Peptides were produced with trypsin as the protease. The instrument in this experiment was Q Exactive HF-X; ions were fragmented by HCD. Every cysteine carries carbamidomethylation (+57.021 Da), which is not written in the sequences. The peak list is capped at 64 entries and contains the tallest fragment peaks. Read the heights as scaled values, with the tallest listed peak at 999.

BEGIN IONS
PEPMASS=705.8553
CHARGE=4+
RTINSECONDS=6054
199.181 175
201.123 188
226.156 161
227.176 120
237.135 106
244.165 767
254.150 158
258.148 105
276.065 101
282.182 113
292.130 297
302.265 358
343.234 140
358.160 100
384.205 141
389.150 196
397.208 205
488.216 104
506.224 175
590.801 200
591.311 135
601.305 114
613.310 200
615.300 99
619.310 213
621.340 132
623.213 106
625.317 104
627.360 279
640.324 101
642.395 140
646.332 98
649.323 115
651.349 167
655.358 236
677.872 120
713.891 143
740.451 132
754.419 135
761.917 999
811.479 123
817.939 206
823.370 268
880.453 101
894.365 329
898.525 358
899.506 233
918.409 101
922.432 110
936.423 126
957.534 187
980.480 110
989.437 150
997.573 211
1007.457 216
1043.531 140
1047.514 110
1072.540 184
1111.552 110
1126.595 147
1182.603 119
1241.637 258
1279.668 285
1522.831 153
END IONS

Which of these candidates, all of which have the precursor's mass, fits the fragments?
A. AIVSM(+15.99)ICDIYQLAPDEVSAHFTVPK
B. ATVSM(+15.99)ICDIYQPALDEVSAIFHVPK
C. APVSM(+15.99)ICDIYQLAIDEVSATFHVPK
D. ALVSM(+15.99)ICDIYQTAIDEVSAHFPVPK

B
Matched fragment ions of the b and y series: 4 for A, 16 for B, 4 for C and 4 for D.

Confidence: 99%
Peak labels: TV internal 201.123, y2-H2O 226.156, HV internal 237.135, y2 244.165, b3-H2O 254.150, CD internal 276.065, PAL internal 282.182, YQ internal 292.130, y3 343.234, LDE internal 358.160, FHV internal 384.205, ICD internal 389.150, PALD internal 397.208, b5-H2O 488.216, b5 506.224, b6-H2O 601.305, b6 619.310, y11^2 621.340, PALDEV internal 625.317, y5 627.360, y12^2 677.872, y6 740.451, y14^2 761.917, y7 811.479, b8 894.365, y8 898.525, b9-H2O 989.437, y9 997.573, b9 1007.457, y11 1241.637, y14 1522.831